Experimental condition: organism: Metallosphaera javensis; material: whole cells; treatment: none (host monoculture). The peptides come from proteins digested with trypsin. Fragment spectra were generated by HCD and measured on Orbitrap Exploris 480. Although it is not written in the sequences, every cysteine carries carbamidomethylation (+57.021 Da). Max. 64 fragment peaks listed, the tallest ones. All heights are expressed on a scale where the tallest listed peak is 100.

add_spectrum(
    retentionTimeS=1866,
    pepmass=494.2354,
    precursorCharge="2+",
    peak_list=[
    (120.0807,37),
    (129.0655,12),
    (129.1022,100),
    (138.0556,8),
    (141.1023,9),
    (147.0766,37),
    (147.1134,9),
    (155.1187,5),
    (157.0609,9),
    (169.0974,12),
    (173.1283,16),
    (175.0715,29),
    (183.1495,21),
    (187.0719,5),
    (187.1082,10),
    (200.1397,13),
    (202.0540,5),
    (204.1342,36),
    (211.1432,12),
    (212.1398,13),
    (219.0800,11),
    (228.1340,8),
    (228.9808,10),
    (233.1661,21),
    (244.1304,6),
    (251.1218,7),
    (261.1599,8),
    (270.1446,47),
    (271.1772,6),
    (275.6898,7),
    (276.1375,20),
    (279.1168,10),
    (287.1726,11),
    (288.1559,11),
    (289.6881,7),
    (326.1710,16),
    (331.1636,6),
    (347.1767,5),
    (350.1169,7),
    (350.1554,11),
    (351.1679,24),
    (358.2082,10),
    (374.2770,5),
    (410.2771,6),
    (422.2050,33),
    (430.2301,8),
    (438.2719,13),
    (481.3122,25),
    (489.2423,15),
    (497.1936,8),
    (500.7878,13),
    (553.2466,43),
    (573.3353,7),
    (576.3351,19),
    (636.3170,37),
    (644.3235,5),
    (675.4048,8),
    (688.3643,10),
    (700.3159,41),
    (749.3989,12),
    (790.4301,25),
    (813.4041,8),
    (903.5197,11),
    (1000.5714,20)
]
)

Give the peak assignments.
204.1342 → y2 +KG
351.1679 → y3 +M[+15.9949]
422.2050 → y4 +A
553.2466 → y5 +M
700.3159 → y6 +F
813.4041 → y7 +L
175.0715 → b2 +SS
288.1559 → b3 +L
187.1082 → y2-NH3
287.1726 → y3-CH4SO
358.2082 → y4-CH4SO
636.3170 → y6-CH4SO
749.3989 → y7-CH4SO
157.0609 → b2-H2O
270.1446 → b3-H2O
147.0766 → a2
347.1767 → internal AM[+15.9949]K
350.1554 → internal FMA
120.0807 → imm. F

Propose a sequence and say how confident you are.
SSLFMAM[+15.9949]KG (secure)
Likely co-fragmented peptide: AKAPLPLDVSDKVK [z=3] - y1 147.1134, b2 200.1397, b3 271.1772, y3 374.2770, b5 481.3122, y5 576.3351, y6 675.4048, y7 790.4301, y8 903.5197, y9 1000.5714